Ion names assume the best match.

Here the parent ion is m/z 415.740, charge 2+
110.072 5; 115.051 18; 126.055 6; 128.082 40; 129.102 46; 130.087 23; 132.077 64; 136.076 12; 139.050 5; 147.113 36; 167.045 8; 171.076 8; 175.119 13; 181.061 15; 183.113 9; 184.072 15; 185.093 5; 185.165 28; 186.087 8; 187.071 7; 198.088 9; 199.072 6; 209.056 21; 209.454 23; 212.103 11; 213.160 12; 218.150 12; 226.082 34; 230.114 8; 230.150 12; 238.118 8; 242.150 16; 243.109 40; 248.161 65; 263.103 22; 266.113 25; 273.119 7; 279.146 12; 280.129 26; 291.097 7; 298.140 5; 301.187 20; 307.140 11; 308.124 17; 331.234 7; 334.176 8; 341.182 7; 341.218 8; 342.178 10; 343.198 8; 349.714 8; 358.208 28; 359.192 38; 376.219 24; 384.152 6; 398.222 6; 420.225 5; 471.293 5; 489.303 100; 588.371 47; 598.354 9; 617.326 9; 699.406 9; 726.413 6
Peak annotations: y1 (147.113); y2 (248.161); y3 (376.219); y4 (489.303); y5 (588.371); b2 (243.109); b3 (342.178); y1-H2O (129.102); y1-NH3 (130.087); y2-H2O (230.150); y3-H2O (358.208); y3-NH3 (359.192); y4-H2O (471.293); y6-NH3++ (343.198); b2-NH3 (226.082); int. VL-CO (185.165); int. QT-H2O (212.103); int. VL (213.160); int. QT (230.114); int. LQ (242.150); int. VLQ (341.218)
Call: QNVLQTK
How sure: 95%
Lower-ranked matches: NQVLQTK, 5%
Two adjacent residues could be the other way round.
Monoisotopic mass: 829.4658 Da; Share of listed intensity explained: 52%; Bonds covered: 5 of 6; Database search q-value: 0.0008; Source protein: Serpentine Receptor, class H (srh-52, O17990); Position in protein: 130-136; Measured neutral mass: 829.465 Da; Order taken from the database: Q1-N2

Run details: The study covers Caenorhabditis elegans and Homo sapiens. The sample: strain: HEK293; material: cells; genotype: HA::AdipoR2 stable expression; extract: anti-HA immunoprecipitate; method: Q Exactive HF, HCD. The digestion used trypsin. Fragmentation method: HCD.